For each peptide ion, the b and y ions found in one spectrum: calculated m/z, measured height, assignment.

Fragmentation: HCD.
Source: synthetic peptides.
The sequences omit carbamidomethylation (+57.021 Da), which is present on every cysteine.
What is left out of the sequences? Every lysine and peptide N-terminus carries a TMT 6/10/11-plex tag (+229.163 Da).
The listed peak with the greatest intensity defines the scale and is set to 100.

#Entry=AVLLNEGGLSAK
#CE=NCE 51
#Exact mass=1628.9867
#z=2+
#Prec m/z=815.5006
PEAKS
[301.207:100] b1
[376.276:12] y1
[400.276:64] b2
[447.313:5] y2
[513.360:24] b3
[534.345:5] y3
[626.444:5] b4
[740.487:3] b5
[761.472:1] y6

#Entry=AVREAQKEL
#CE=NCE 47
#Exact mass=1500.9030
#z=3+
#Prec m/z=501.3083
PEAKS
[132.102:17] y1
[278.692:29] b3 2+
[301.207:100] b1
[343.213:8] b4 2+
[400.276:74] b2
[442.761:11] b6 2+
[618.402:35] y3
[746.461:16] y4
[756.457:14] b5
[817.498:17] y5
[884.515:36] b6
[946.541:10] y6

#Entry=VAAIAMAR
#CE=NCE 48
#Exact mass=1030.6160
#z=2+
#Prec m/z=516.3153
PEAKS
[175.119:73] y1
[246.156:14] y2
[329.239:33] b1
[377.197:6] y3
[400.276:48] b2
[448.234:9] y4
[471.313:100] b3
[561.318:4] y5
[584.397:51] b4
[632.355:6] y6
[655.434:30] b5
[703.392:12] y7
[786.474:2] b6

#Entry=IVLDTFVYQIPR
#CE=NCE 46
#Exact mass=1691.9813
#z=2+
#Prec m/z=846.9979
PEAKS
[175.119:39] y1
[272.172:58] y2
[343.254:100] b1
[385.256:10] y3
[442.323:49] b2
[513.314:7] y4
[555.407:17] b3
[670.434:56] b4
[676.378:8] y5
[771.481:41] b5
[775.446:4] y6
[918.550:23] b6
[922.515:3] y7
[1017.618:9] b7
[1023.562:17] y8
[1138.589:3] y9
[1180.682:1] b8
[1251.673:2] y10
[1350.742:2] y11

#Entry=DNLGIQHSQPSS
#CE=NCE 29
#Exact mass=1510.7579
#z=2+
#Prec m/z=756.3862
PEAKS
[193.082:7] y2
[290.135:43] y3
[345.197:7] b1
[418.193:6] y4
[459.240:3] b2
[504.277:30] b7 2+
[505.225:2] y5
[547.793:46] b8 2+
[572.324:5] b3
[611.823:100] b9 2+
[629.346:12] b4
[642.284:8] y6
[660.349:7] b10 2+
[703.865:10] b11 2+
[742.430:20] b5
[770.343:2] y7
[870.488:36] b6
[940.448:1] y9
[1007.547:10] b7
[1094.579:7] b8
[1167.575:1] y11
[1222.638:9] b9

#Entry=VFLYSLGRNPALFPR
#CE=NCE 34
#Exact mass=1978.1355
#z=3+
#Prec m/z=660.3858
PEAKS
[175.119:45] y1
[272.172:44] y2
[329.239:67] b1
[350.711:26] y6 2+
[407.732:6] y7 2+
[419.240:27] y3
[476.307:24] b2
[485.783:3] y8 2+
[514.293:7] y9 2+
[532.324:15] y4
[570.835:10] y10 2+
[583.350:93] b8 2+
[589.391:37] b3
[603.361:13] y5
[614.352:12] y11 2+
[640.372:100] b9 2+
[688.898:3] b10 2+
[695.883:14] y12 2+
[700.414:83] y6
[724.417:52] b11 2+
[752.454:28] b4
[780.959:78] b12 2+
[814.457:29] y7
[825.959:53] y14 2+
[839.486:23] b5
[854.493:66] b13 2+
[903.019:8] b14 2+
[952.570:5] b6
[1009.592:5] b7

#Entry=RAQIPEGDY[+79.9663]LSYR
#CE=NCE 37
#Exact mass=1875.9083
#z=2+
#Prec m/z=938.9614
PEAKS
[175.119:100] y1
[338.182:22] y2
[386.271:50] b1
[425.214:16] y3
[457.308:13] b2
[462.777:9] b6 2+
[538.298:11] y4
[548.801:34] b8 2+
[585.367:39] b3
[670.316:17] b9 2+
[698.451:49] b4
[781.328:60] y5
[924.546:30] b6
[953.376:32] y7
[1096.595:62] b8
[1179.472:59] y9
[1292.556:8] y10
[1491.652:9] y12

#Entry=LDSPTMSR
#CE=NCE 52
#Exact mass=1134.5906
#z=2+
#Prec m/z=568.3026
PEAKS
[175.119:81] y1
[262.151:16] y2
[343.254:27] b1
[393.191:8] y3
[458.281:100] b2
[494.239:4] y4
[545.313:73] b3
[591.292:9] y5
[642.366:4] b4
[678.324:31] y6
[743.414:8] b5
[793.351:3] y7

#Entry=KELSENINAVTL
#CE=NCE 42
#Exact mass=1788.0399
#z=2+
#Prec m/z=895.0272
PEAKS
[132.102:2] y1
[233.150:8] y2
[580.340:100] b6 2+
[587.428:5] b1
[636.882:22] b7 2+
[693.903:31] b8 2+
[716.471:5] b2
[729.422:5] b9 2+
[829.555:2] b3
[916.587:2] b4
[1045.629:3] b5
[1159.672:8] b6
[1386.799:1] b8

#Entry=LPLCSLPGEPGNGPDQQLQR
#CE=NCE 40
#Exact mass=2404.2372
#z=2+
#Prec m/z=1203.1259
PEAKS
[175.119:22] y1
[303.178:6] y2
[343.254:100] b1
[416.262:7] y3
[440.307:12] b2
[544.320:8] y4
[553.391:13] b3
[605.302:2] y11 2+
[672.379:93] y5
[713.422:24] b4
[800.454:30] b5
[884.458:8] y7
[913.538:15] b6
[941.480:15] y8
[1055.523:4] y9
[1067.612:2] b8
[1112.544:4] y10
[1196.655:8] b9
[1209.597:58] y11
[1338.640:2] y12
[1395.661:7] y13
[1492.714:41] y14
[1605.798:3] y15
[1692.830:5] y16
[1852.861:2] y17

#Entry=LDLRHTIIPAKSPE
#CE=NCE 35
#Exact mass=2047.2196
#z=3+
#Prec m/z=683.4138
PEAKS
[148.060:3] y1
[245.113:21] y2
[332.145:5] y3
[343.254:5] b1
[364.237:15] b4 2+
[429.250:19] y6 2+
[432.766:4] b5 2+
[458.281:100] b2
[483.290:10] b6 2+
[485.792:3] y7 2+
[539.832:31] b7 2+
[571.365:4] b3
[596.374:40] b8 2+
[644.901:2] b9 2+
[661.388:3] y10 2+
[689.403:9] y4
[727.466:5] b4
[760.440:6] y5
[795.980:83] y12 2+
[853.494:3] y13 2+
[857.493:66] y6
[902.564:2] b12 2+
[970.577:10] y7
[1078.657:4] b7
[1083.661:4] y8
[1184.709:3] y9
[1191.741:8] b8
[1321.768:2] y10

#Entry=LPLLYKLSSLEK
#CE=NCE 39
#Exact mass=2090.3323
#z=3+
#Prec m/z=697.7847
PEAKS
[343.254:100] b1
[376.276:19] y1
[440.307:2] b2
[505.318:9] y2
[553.391:7] b3
[593.902:13] b6 2+
[618.402:6] y3
[631.908:8] y7 2+
[650.444:9] b7 2+
[666.475:7] b4
[693.960:6] b8 2+
[705.434:10] y4
[713.440:13] y8 2+
[737.476:4] b9 2+
[769.982:10] y9 2+
[792.466:16] y5
[794.018:2] b10 2+
[826.524:4] y10 2+
[829.539:3] b5
[858.539:4] b11 2+
[875.050:79] y11 2+
[905.551:10] y6
[1262.808:1] y7

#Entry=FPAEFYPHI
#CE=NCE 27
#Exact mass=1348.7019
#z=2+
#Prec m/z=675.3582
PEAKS
[269.161:15] y2
[366.214:88] y3
[377.239:20] b1
[529.277:6] y4
[609.811:59] b8 2+
[674.371:16] b4
[676.345:11] y5
[821.440:32] b5
[973.478:8] y8
[984.503:100] b6
[1081.556:4] b7